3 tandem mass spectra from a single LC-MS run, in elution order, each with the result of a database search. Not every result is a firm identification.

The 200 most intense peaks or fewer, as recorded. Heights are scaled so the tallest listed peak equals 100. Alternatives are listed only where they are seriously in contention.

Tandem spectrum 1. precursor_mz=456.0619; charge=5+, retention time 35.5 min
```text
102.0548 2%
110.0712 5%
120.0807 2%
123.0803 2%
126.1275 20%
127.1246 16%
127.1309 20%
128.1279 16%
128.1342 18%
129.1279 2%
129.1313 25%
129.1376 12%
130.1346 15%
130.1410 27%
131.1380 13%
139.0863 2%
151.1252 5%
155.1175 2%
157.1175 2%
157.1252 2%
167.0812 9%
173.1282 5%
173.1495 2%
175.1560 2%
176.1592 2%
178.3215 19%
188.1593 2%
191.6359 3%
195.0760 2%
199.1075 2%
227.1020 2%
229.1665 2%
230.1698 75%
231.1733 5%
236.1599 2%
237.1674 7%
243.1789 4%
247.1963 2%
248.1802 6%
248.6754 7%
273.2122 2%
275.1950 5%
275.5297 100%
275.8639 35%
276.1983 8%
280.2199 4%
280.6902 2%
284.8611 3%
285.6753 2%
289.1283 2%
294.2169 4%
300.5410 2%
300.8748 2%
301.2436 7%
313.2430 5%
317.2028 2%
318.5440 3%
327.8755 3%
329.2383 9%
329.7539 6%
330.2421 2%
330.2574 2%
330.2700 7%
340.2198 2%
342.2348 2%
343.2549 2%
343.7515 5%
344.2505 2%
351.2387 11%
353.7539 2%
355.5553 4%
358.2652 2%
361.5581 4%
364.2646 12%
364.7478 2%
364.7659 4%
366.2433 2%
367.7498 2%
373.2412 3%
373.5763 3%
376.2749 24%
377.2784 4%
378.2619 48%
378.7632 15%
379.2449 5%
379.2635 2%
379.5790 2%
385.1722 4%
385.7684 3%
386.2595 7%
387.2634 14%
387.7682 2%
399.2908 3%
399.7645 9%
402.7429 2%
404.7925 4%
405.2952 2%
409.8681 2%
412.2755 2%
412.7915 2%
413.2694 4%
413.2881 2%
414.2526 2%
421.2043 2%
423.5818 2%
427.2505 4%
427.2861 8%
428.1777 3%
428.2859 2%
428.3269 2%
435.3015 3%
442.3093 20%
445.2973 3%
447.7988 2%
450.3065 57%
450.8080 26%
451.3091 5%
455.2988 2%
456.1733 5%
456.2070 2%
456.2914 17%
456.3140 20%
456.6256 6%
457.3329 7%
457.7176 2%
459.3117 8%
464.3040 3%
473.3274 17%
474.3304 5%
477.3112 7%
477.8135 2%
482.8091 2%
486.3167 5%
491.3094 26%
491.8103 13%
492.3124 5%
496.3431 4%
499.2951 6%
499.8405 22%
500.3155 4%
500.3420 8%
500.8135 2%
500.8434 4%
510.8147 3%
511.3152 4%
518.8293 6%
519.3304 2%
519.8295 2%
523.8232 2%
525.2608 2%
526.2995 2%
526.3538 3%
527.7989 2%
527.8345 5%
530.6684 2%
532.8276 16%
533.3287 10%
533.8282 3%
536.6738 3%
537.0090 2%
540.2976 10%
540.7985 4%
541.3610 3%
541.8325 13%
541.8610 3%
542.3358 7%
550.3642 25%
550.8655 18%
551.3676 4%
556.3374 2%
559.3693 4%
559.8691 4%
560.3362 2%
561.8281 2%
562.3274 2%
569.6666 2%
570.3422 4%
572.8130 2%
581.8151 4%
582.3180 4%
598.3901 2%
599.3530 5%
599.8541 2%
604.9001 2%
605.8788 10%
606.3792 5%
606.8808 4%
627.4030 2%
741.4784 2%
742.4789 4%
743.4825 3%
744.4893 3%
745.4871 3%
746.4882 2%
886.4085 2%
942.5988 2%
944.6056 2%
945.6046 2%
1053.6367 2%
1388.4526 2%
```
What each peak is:
  376.2749 y1
  473.3274 y2
  237.1674 y2²⁺
  499.2951 y4²⁺
  599.3530 y6²⁺
  329.2383 b1
  343.7515 b2²⁺
  427.2505 b3²⁺
  540.2976 b5²⁺
  358.2652 y1-H2O
  450.3065 y4-H3PO4²⁺
  499.8405 y5-H3PO4²⁺
  550.3642 y6-H3PO4²⁺
  378.2619 b3-H3PO4²⁺
  491.3094 b5-H3PO4²⁺
  541.8325 b6-H3PO4²⁺
  581.8151 b6-H2O²⁺
  301.2436 a1
  102.0548 immonium E
  230.1698 whole tag
  126.1275 reporter ion
  127.1246 reporter ion
  127.1309 reporter ion
  128.1279 reporter ion
  128.1342 reporter ion
  129.1279 reporter ion
  129.1313 reporter ion
  129.1376 reporter ion
  130.1346 reporter ion
  130.1410 reporter ion
  131.1380 reporter ion
  231.1733 whole tag isotope
  330.2421 b1 isotope
  344.2505 b2²⁺ isotope
  377.2784 y1 isotope
  378.7632 b3-H3PO4²⁺ isotope
  379.2635 b3-H3PO4²⁺ 2nd isotope
  450.8080 y4-H3PO4²⁺ isotope
  451.3091 y4-H3PO4²⁺ 2nd isotope
  474.3304 y2 isotope
  491.8103 b5-H3PO4²⁺ isotope
  492.3124 b5-H3PO4²⁺ 2nd isotope
  500.3420 y5-H3PO4²⁺ isotope
  500.8434 y5-H3PO4²⁺ 2nd isotope
  540.7985 b5²⁺ isotope
  542.3358 b6-H3PO4²⁺ isotope
  550.8655 y6-H3PO4²⁺ isotope
  551.3676 y6-H3PO4²⁺ 2nd isotope
  582.3180 b6-H2O²⁺ isotope
  599.8541 y6²⁺ isotope
Leading candidate: [TMT6plex]-VK[TMT6plex]S[Phospho]PETVK[TMT6plex]S[Phospho]PK[TMT6plex] 98%

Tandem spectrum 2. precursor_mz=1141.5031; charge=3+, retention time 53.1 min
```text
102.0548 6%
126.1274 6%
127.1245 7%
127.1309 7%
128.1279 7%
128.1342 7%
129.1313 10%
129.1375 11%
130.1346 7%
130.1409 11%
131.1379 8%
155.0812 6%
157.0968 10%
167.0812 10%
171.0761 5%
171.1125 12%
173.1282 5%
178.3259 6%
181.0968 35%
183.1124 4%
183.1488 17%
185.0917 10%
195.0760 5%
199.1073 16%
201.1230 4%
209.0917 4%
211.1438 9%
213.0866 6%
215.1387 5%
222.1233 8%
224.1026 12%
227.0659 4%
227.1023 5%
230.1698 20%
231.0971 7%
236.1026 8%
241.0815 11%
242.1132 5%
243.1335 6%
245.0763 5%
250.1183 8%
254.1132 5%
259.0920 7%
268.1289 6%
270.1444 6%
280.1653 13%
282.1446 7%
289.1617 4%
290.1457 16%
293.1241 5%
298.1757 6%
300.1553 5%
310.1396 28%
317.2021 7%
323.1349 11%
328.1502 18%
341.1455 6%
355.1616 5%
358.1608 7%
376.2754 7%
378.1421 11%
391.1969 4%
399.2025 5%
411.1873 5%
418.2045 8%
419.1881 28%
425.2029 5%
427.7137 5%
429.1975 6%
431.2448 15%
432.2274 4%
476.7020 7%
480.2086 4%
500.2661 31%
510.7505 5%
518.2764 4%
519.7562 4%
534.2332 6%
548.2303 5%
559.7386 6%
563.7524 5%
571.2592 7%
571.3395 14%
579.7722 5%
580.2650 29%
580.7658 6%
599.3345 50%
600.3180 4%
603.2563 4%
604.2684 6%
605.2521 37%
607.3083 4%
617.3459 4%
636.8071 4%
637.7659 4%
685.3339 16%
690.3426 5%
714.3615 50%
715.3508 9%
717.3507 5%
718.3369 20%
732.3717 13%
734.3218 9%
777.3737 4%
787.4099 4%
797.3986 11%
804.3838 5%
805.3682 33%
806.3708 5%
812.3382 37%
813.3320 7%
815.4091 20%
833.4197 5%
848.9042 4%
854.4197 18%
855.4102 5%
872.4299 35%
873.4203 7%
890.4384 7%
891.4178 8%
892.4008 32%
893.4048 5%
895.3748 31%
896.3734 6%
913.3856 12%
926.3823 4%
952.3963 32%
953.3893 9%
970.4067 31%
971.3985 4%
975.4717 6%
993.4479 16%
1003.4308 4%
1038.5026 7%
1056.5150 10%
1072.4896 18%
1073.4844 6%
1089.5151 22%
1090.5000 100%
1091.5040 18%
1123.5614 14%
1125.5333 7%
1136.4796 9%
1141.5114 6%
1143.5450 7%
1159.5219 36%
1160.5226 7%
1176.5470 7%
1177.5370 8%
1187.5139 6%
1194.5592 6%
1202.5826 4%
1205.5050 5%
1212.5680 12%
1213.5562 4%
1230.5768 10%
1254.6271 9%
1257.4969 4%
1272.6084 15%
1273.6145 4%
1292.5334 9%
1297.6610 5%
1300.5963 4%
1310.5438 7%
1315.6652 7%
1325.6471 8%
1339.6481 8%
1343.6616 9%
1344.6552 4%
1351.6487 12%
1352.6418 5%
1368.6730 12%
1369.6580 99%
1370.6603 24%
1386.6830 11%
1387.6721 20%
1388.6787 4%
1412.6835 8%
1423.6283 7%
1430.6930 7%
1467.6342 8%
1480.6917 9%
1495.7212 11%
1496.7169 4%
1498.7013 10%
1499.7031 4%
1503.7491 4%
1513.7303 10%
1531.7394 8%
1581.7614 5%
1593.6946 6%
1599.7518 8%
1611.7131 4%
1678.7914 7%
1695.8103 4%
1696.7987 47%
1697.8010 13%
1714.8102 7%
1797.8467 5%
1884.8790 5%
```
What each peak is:
  289.1617 y2
  418.2045 y3
  604.2684 y5
  717.3507 y6
  804.3838 y7
  891.4178 y8
  1089.5151 y10
  1176.5470 y11
  1386.6830 y13
  317.2021 b1
  431.2448 b2
  812.3382 b5
  913.3856 b6
  970.4067 b7
  1072.4896 y10-NH3
  1159.5219 y11-NH3
  579.7722 y11-H2O²⁺
  580.2650 y11-NH3²⁺
  1272.6084 y12-NH3
  636.8071 y12-NH3²⁺
  1368.6730 y13-H2O
  1369.6580 y13-NH3
  685.3339 y13-NH3²⁺
  1498.7013 y14-NH3
  1599.7518 y15-NH3
  1695.8103 y16-H2O
  1696.7987 y16-NH3
  848.9042 y16-NH3²⁺
  500.2661 b3-H3PO4
  599.3345 b4-H3PO4
  714.3615 b5-H3PO4
  815.4091 b6-H3PO4
  895.3748 b6-H2O
  872.4299 b7-H3PO4
  952.3963 b7-H2O
  1056.5150 b9-H3PO4
  1136.4796 b9-H2O
  1143.5450 b10-H3PO4
  1230.5768 b11-H3PO4
  1310.5438 b11-H2O
  1343.6616 b12-H3PO4
  1423.6283 b12-H2O
  1430.6930 b13-H3PO4
  1611.7131 b14-H3PO4
  1141.5114 parent³⁺
  155.0812 internal-GP
  157.0968 internal-PS-CO
  167.0812 internal-PS-H2O
  171.1125 internal-LG
  173.1282 internal-SL-CO
  181.0968 internal-PT-H2O
  183.1124 internal-SL-H2O
  183.1488 internal-PL-CO
  185.0917 internal-PS
  199.1073 internal-PT
  201.1230 internal-SL
  209.0917 internal-EP-H2O
  211.1438 internal-PL
  213.0866 internal-TE-H2O
  224.1026 internal-GPS-H2O
  227.1023 internal-EP
  231.0971 internal-TE
  241.0815 internal-EE-H2O
  242.1132 internal-GPS
  259.0920 internal-EE
  280.1653 internal-PLS-H2O
  282.1446 internal-LGE-H2O
  298.1757 internal-PLS
  300.1553 internal-LGE
  310.1396 internal-PTE-H2O
  328.1502 internal-PTE
  425.2029 internal-PTEP
  429.1975 internal-LGEE
  102.0548 immonium E
  230.1698 whole tag
  126.1274 reporter ion
  127.1245 reporter ion
  127.1309 reporter ion
  128.1279 reporter ion
  128.1342 reporter ion
  129.1313 reporter ion
  129.1375 reporter ion
  130.1346 reporter ion
  130.1409 reporter ion
  131.1379 reporter ion
  580.7658 y11-NH3²⁺ isotope
  896.3734 b6-H2O isotope
  1073.4844 y10-NH3 isotope
  1160.5226 y11-NH3 isotope
  1273.6145 y12-NH3 isotope
  1344.6552 b12-H3PO4 isotope
  1370.6603 y13-NH3 isotope
  1499.7031 y14-NH3 isotope
  1697.8010 y16-NH3 isotope
Leading candidate: [TMT6plex]-SNS[Phospho]VDTGPSSSLST[Phospho]PTEPLSPTSSLGEERN 75%; alternatively [TMT6plex]-SNS[Phospho]VDTGPSSSLS[Phospho]TPTEPLSPTSSLGEERN 15%; alternatively [TMT6plex]-SNS[Phospho]VDTGPSSSLSTPT[Phospho]EPLSPTSSLGEERN 5%
The doubt is over which residue is modified.

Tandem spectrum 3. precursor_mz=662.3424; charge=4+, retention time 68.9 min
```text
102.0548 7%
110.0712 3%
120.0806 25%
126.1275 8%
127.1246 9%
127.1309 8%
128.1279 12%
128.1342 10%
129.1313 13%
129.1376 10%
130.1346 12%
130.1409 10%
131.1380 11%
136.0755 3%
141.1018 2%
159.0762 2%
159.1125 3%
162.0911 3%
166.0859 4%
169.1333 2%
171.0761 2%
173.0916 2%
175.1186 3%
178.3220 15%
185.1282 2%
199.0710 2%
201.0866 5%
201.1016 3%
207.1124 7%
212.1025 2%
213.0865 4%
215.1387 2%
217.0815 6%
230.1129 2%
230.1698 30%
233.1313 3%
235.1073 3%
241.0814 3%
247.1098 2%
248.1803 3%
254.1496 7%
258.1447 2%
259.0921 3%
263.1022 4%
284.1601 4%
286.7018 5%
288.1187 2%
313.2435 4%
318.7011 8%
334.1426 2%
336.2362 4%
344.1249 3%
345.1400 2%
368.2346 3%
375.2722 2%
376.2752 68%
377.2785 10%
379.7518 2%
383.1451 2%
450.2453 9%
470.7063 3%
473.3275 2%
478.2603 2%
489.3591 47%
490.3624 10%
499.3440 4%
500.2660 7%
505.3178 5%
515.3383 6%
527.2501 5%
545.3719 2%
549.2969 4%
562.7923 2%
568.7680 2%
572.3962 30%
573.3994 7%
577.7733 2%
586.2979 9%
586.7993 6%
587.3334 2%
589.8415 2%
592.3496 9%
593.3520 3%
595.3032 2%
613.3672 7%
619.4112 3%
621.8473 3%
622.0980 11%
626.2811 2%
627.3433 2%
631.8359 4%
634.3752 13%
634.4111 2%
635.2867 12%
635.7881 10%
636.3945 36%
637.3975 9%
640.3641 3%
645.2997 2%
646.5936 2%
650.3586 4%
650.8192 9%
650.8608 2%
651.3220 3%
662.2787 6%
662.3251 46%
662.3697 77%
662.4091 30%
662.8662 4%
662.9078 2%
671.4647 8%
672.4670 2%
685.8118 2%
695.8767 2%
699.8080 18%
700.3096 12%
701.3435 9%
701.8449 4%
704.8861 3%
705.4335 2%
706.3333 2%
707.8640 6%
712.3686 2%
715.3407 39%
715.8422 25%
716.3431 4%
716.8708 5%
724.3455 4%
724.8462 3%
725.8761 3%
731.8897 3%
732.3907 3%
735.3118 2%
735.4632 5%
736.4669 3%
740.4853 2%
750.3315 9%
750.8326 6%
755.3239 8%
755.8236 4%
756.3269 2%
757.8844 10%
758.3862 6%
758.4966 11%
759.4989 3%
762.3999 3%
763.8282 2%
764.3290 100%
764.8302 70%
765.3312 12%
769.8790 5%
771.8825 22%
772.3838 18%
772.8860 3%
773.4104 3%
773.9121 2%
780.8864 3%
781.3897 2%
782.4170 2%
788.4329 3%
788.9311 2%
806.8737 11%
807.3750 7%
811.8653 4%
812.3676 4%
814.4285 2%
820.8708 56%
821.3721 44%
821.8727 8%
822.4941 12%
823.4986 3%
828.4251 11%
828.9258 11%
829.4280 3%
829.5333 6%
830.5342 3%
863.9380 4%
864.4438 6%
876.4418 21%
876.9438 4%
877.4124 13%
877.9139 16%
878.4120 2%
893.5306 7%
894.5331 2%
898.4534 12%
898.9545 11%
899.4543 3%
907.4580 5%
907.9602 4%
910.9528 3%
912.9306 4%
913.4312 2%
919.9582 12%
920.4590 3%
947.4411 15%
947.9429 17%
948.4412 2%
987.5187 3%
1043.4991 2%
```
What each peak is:
  376.2752 y1
  489.3591 y2
  636.3945 y3
  318.7011 y3²⁺
  735.4632 y4
  368.2346 y4²⁺
  822.4941 y5
  893.5306 y6
  470.7063 b6²⁺
  527.2501 b7²⁺
  577.7733 b8²⁺
  635.2867 b9²⁺
  699.8080 b10²⁺
  764.3290 b11²⁺
  820.8708 b12²⁺
  877.4124 b13²⁺
  912.9306 b14²⁺
  572.3962 y3-CH4SO
  286.7018 y3-CH4SO²⁺
  671.4647 y4-CH4SO
  336.2362 y4-CH4SO²⁺
  758.4966 y5-CH4SO
  829.5333 y6-CH4SO
  788.4329 y12-H2O²⁺
  500.2660 b3-H3PO4
  478.2603 b7-H3PO4²⁺
  568.7680 b8-H2O²⁺
  586.2979 b9-H3PO4²⁺
  626.2811 b9-H2O²⁺
  650.8192 b10-H3PO4²⁺
  715.3407 b11-H3PO4²⁺
  755.3239 b11-H2O²⁺
  771.8825 b12-H3PO4²⁺
  811.8653 b12-H2O²⁺
  828.4251 b13-H3PO4²⁺
  863.9380 b14-H3PO4²⁺
  907.4580 b15-H3PO4²⁺
  947.4411 b15-H2O²⁺
  159.0762 internal-AS
  185.1282 internal-LA
  199.0710 internal-TD-H2O
  215.1387 internal-LT
  217.0815 internal-TD
  241.0814 internal-EE-H2O
  247.1098 internal-VM[Oxidation]
  258.1447 internal-ASV
  259.0921 internal-EE
  334.1426 internal-SVM[Oxidation]
  102.0548 immonium E
  230.1698 whole tag
  126.1275 reporter ion
  127.1246 reporter ion
  127.1309 reporter ion
  128.1279 reporter ion
  128.1342 reporter ion
  129.1313 reporter ion
  129.1376 reporter ion
  130.1346 reporter ion
  130.1409 reporter ion
  131.1380 reporter ion
  377.2785 y1 isotope
  490.3624 y2 isotope
  573.3994 y3-CH4SO isotope
  586.7993 b9-H3PO4²⁺ isotope
  635.7881 b9²⁺ isotope
  637.3975 y3 isotope
  651.3220 b10-H3PO4²⁺ isotope
  672.4670 y4-CH4SO isotope
  700.3096 b10²⁺ isotope
  715.8422 b11-H3PO4²⁺ isotope
  716.3431 b11-H3PO4²⁺ 2nd isotope
  736.4669 y4 isotope
  755.8236 b11-H2O²⁺ isotope
  756.3269 b11-H2O²⁺ 2nd isotope
  759.4989 y5-CH4SO isotope
  764.8302 b11²⁺ isotope
  765.3312 b11²⁺ 2nd isotope
  772.3838 b12-H3PO4²⁺ isotope
  772.8860 b12-H3PO4²⁺ 2nd isotope
  788.9311 y12-H2O²⁺ isotope
  812.3676 b12-H2O²⁺ isotope
  821.3721 b12²⁺ isotope
  821.8727 b12²⁺ 2nd isotope
  823.4986 y5 isotope
  828.9258 b13-H3PO4²⁺ isotope
  829.4280 b13-H3PO4²⁺ 2nd isotope
  830.5342 y6-CH4SO isotope
  864.4438 b14-H3PO4²⁺ isotope
  877.9139 b13²⁺ isotope
  878.4120 b13²⁺ 2nd isotope
  894.5331 y6 isotope
  907.9602 b15-H3PO4²⁺ isotope
  913.4312 b14²⁺ isotope
  947.9429 b15-H2O²⁺ isotope
  948.4412 b15-H2O²⁺ 2nd isotope
Leading candidate: [TMT6plex]-S[Phospho]NSGRELTDEEILASVM[Oxidation]IK[TMT6plex] 65%; alternatively [TMT6plex]-SNS[Phospho]GRELTDEEILASVM[Oxidation]IK[TMT6plex] 30%
The doubt is over which residue is modified.

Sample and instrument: Taxonomy: Mus musculus. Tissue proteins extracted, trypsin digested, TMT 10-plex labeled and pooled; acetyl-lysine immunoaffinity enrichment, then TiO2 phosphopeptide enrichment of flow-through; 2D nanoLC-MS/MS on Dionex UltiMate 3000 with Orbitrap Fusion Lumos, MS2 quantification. The sample: strain: C57BL/6J; material: quadriceps muscle; extract: TiO2 phosphopeptide enrichment (acetyl-lysine flow-through); sex: female; mixed groups: young, aged, aged + Corylin, pooled reference. Cleavage enzyme: trypsin. The instrument used was Orbitrap Fusion Lumos.